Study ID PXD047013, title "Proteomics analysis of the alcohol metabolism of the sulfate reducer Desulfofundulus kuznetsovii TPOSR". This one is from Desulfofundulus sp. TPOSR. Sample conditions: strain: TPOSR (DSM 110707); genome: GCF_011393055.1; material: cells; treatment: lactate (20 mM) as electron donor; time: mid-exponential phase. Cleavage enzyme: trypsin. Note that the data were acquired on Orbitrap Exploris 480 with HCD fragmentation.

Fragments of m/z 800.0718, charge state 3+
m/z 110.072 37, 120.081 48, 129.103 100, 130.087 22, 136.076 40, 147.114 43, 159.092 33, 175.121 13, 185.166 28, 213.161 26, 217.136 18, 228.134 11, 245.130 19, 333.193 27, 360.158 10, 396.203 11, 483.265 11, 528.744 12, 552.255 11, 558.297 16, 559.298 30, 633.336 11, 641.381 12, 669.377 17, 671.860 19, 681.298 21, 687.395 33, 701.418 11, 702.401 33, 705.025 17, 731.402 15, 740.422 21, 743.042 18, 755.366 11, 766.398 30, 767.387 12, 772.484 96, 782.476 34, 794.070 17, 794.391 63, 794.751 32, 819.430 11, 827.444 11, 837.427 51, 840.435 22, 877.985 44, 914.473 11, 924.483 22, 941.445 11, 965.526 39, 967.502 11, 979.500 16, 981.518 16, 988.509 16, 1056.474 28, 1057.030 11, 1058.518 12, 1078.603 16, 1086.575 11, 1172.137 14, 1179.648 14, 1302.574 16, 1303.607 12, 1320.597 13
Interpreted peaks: 147.114 y1, 333.193 y2, 766.398 y6, 837.427 y7, 965.526 y8, 483.265 y8^2, 1078.603 y9, 1179.648 y10, 671.860 y11^2, 552.255 b5, 681.298 b6, 794.391 b7, 941.445 b8, 1056.474 b9, 528.744 b9^2, 1320.597 b11, 129.103 y1-H2O, 130.087 y1-NH3, 819.430 y7-H2O, 979.500 y16-NH3^2, 1302.574 b11-H2O, 794.070 prec-H2O^3, 110.072 Imm-H, 120.081 Imm-F, 136.076 Imm-Y, 159.092 Imm-W
Matches:
1) TANHQELFDYTIKAFNTAWK (confidence 0.99)
Mods: none; Formula: C111H160N28O32; Calculated monoisotopic mass: 2397.1753 Da; Precursor mass error: +7.6 ppm; Backbone bonds with an ion: 12 of 19; Measured neutral mass: 2397.194 Da; Termini: one end was not made by the enzyme; Residues the ladder does not order: T1-Q5, F15-A18